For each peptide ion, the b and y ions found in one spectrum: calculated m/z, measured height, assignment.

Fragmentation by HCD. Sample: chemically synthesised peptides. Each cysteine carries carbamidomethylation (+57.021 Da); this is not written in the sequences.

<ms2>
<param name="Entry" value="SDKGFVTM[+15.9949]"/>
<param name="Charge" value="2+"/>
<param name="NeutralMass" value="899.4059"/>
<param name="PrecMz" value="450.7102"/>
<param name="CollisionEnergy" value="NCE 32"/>
<productMz>166.0532 267.1009 535.2511 634.3195 388.1827 331.1612 203.0663 698.3542 735.3672 813.3811</productMz>
<intensity>1.00 0.57 0.20 0.15 0.08 0.06 0.05 0.04 0.04 0.02</intensity>
<annotation>"y1" "y2" "b5" "b6" "b4" "b3" "b2" "y6" "b7" "y7"</annotation>
</ms2>

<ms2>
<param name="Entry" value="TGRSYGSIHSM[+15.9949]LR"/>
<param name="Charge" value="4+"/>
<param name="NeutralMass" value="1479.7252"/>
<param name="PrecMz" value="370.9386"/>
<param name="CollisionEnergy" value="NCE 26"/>
<productMz>460.5665 330.1683 458.7371 522.2704 659.3293 430.2263 386.7104 441.5593 175.1190 288.2030 402.2096 435.2384 540.2687 158.0924 565.2729 709.3264</productMz>
<intensity>1.00 0.23 0.23 0.20 0.10 0.08 0.05 0.04 0.03 0.02 0.02 0.02 0.02 0.01 0.01 0.01</intensity>
<annotation>"y12(3+)" "y5(2+)" "y8(2+)" "y4" "y5" "y7(2+)" "y6(2+)" "y11(3+)" "y1" "y2" "b4" "y3" "y9(2+)" "b3(2+)" "b5" "b7"</annotation>
</ms2>

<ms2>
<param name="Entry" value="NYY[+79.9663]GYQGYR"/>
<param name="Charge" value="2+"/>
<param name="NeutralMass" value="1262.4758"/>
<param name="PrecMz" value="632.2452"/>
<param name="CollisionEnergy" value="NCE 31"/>
<productMz>986.3768 743.3471 395.2037 523.2623 575.2237 278.1135 175.1190 686.3256 338.1823 521.1432 578.1647 1149.4401</productMz>
<intensity>1.00 0.93 0.45 0.26 0.20 0.18 0.15 0.12 0.07 0.06 0.04 0.04</intensity>
<annotation>"y7" "y6" "y3" "y4" "y8(2+)" "b2" "y1" "y5" "y2" "b3" "b4" "y8"</annotation>
</ms2>

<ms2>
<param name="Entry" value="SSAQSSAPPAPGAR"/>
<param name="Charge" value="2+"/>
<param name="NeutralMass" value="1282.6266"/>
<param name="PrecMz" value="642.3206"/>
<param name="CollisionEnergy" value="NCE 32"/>
<productMz>665.3729 910.4741 823.4421 736.4100 400.2303 333.1901 568.3202 374.1670 175.0713 461.1991 619.2682 246.1084 175.1190 548.2311 1038.5327 471.2674 884.4108</productMz>
<intensity>1.00 0.23 0.21 0.20 0.13 0.07 0.07 0.06 0.04 0.04 0.04 0.03 0.02 0.02 0.02 0.01 0.01</intensity>
<annotation>"y7" "y10" "y9" "y8" "y4" "y7(2+)" "y6" "b4" "b2" "b5" "b7" "b3" "y1" "b6" "y11" "y5" "b10"</annotation>
</ms2>

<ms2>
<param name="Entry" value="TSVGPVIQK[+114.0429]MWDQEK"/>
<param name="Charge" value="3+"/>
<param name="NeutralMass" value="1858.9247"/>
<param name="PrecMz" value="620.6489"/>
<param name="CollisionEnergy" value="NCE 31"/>
<productMz>786.8956 189.0870 758.3848 705.3203 836.3607 1078.4987 519.2409 1206.5571 660.3243 1319.6412 147.1128 404.2140 539.7529 345.1768 879.9458 276.1554 603.7822 709.8585 541.2980</productMz>
<intensity>1.00 0.84 0.77 0.60 0.57 0.46 0.41 0.36 0.32 0.31 0.27 0.20 0.18 0.12 0.11 0.09 0.09 0.06 0.04</intensity>
<annotation>"y12(2+)" "b2" "y11(2+)" "y5" "y6" "y7" "y4" "y8" "y9(2+)" "y9" "y1" "y3" "y7(2+)" "b4" "y14(2+)" "y2" "y8(2+)" "y10(2+)" "b6"</annotation>
</ms2>

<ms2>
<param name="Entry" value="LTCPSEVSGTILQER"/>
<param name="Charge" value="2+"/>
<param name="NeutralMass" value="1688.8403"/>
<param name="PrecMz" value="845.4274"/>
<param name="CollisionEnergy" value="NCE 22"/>
<productMz>738.3616 1315.6852 903.4894 658.3463 375.1697 1002.5579 787.3655 816.4574 545.3042 432.2201 688.2971 788.8854 1131.6005 304.1616 874.3975 175.1190 215.1390 1218.6324 1475.7158 559.2545 759.4359 1032.4667 1145.5507 1258.6348 472.2224 931.4189</productMz>
<intensity>1.00 0.56 0.35 0.25 0.22 0.18 0.14 0.12 0.09 0.08 0.08 0.05 0.05 0.04 0.04 0.03 0.03 0.03 0.03 0.02 0.02 0.02 0.02 0.02 0.01 0.01</intensity>
<annotation>"y13(2+)" "y12" "y8" "y12(2+)" "b3" "y9" "b7" "y7" "y4" "y3" "b6" "y14(2+)" "y10" "y2" "b8" "y1" "b2" "y11" "y13" "b5" "y6" "b10" "b11" "b12" "b4" "b9"</annotation>
</ms2>

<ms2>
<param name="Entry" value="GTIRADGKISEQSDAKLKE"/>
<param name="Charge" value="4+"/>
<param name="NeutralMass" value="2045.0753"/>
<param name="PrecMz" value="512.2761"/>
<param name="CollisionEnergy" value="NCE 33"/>
<productMz>148.0604 614.3256 294.6894 276.1554 671.3471 799.4421 159.0764 567.7855 389.2395 456.7667 729.8628 478.2596 703.3985 790.4305 588.3715 624.3275 517.3344 672.3493 688.3750 428.2616 564.8040 400.2247 500.2827 628.8333 630.0093 633.6813 395.7189 459.7482 524.2695 592.3146 765.3813 912.5261 259.1708 352.2029 829.4288 918.4891 1134.5637 459.2524</productMz>
<intensity>1.00 0.96 0.66 0.40 0.40 0.40 0.38 0.38 0.28 0.28 0.28 0.23 0.21 0.21 0.19 0.19 0.17 0.17 0.17 0.15 0.15 0.11 0.11 0.11 0.11 0.11 0.09 0.09 0.09 0.09 0.09 0.09 0.06 0.06 0.06 0.06 0.06 0.04</intensity>
<annotation>"y1" "b6" "y5(2+)" "y2" "b7" "b8" "b2" "y10(2+)" "y3" "b9(2+)" "b14(2+)" "y13(3+)" "y6" "y7" "y5" "y11(2+)" "y4" "b13(2+)" "y12(2+)" "b4" "b11(2+)" "b8(2+)" "b10(2+)" "b12(2+)" "y17(3+)" "b18(3+)" "y7(2+)" "y8(2+)" "y9(2+)" "y16(3+)" "b15(2+)" "b9" "y4(2+)" "y6(2+)" "b16(2+)" "y8" "y10" "y12(3+)"</annotation>
</ms2>